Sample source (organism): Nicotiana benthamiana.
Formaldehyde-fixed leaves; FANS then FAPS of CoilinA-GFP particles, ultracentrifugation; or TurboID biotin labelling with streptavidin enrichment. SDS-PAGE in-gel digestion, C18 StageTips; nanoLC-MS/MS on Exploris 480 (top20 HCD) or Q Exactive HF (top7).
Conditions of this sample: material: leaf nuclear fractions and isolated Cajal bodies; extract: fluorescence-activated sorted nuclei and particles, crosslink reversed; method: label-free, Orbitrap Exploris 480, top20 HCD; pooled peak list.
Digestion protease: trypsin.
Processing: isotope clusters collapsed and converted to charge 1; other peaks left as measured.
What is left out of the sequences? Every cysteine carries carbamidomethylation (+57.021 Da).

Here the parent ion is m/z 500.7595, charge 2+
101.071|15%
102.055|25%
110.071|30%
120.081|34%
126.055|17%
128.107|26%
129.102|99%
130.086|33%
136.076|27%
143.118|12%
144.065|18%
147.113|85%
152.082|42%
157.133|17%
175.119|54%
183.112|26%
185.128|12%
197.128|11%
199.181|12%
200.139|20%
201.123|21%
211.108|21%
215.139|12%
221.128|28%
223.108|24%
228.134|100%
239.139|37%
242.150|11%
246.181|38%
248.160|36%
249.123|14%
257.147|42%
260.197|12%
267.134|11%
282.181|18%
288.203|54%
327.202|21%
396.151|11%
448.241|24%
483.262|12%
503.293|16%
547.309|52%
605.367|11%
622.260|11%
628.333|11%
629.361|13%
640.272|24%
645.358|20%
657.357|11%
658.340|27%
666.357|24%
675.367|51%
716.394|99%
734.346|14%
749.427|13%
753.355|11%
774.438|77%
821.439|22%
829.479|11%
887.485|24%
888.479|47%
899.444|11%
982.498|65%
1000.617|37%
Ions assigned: 147.113 = y1, 248.160 = y2, 605.367 = y5, 821.439 = y7, 396.151 = b3, 640.272 = b5, 753.355 = b6, 129.102 = y1-H2O, 130.086 = y1-NH3, 716.394 = y6-H2O, 622.260 = b5-H2O, 152.082 = a1, 102.055 = Imm-E, 110.071 = Imm-H, 120.081 = Imm-F
Peptide matches:
1) (ac)-HSEPFITK (confidence 0.80)
Measured neutral mass: 999.504 Da